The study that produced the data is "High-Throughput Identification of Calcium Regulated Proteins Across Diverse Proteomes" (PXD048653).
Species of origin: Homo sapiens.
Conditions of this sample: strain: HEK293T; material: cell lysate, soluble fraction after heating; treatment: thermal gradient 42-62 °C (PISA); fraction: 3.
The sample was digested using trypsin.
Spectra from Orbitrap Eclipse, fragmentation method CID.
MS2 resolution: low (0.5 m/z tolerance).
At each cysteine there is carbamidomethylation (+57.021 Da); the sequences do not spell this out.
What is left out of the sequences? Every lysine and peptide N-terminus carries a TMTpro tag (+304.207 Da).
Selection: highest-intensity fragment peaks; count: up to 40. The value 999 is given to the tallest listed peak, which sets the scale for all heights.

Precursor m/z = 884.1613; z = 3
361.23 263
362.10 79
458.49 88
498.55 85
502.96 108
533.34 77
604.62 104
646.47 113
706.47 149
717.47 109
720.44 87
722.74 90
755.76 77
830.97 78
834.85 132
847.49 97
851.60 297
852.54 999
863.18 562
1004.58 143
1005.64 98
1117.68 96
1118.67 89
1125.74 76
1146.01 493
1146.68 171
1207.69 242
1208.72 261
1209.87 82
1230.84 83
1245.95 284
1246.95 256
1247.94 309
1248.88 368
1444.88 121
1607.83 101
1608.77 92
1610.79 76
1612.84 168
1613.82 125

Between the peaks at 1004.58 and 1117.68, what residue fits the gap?
The step is 113.10; leucine or isoleucine (L/I) has residue mass 113.08 and matches it.

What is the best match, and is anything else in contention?
EVLASEAILNVPDKSDWR (near certain)

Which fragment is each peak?
y2+: 361.23
y5++: 498.55
y7+: 1207.69
y7++: 604.62
b2+: 533.34
b3+: 646.47
b4+: 717.47
b7+: 1004.58
b7++: 502.96
b8+: 1117.68
b9+: 1230.84
b11++: 722.74
b16++: 1146.01
y2+ 13C: 362.10
b7+ 13C: 1005.64

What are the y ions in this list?
y2, y5 and y7.

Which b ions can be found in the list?
b2, b3, b4, b7, b8, b9, b11 and b16.

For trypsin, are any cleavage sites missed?
It contains 1, located after K14.